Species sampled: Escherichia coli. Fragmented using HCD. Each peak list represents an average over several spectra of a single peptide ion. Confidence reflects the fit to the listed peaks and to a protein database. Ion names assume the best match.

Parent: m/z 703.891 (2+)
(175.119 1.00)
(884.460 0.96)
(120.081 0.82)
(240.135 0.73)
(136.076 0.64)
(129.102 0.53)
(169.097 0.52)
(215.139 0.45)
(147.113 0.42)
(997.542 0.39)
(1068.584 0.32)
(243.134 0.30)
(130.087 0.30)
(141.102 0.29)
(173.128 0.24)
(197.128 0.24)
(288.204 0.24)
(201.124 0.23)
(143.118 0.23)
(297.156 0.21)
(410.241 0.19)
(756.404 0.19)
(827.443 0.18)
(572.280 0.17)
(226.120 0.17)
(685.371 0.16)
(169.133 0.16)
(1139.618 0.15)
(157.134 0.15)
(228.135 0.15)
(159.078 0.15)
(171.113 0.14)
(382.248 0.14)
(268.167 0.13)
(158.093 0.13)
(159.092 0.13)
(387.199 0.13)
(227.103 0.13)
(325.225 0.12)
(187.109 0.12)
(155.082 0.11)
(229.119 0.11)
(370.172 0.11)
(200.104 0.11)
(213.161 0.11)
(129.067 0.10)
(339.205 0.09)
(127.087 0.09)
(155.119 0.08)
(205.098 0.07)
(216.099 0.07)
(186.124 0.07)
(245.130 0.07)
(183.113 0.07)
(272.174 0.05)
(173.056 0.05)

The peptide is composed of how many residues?
15 residues in total.

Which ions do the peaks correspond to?
a2 143.118
y1-NH3 158.093
b2 171.113
y1 175.119
int(GAA) 200.104
int(PAA) 240.135
b3 268.167
b4 339.205
y3-NH3 370.172
a5 382.248
y3 387.199
b5 410.241
y5 572.280
y6 685.371
y7 756.404
y8 827.443
y9 884.460
y10 997.542
y11 1068.584
y12 1139.618

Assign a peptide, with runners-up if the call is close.
1) GLPAAIGAALANPDR (prob. 99%)

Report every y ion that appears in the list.
y1, y3, y5, y6, y7, y8, y9, y10, y11 and y12.

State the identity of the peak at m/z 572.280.
The signal at m/z 572.280 corresponds to y5, namely the last 5 residues (ANPDR), charge 1+.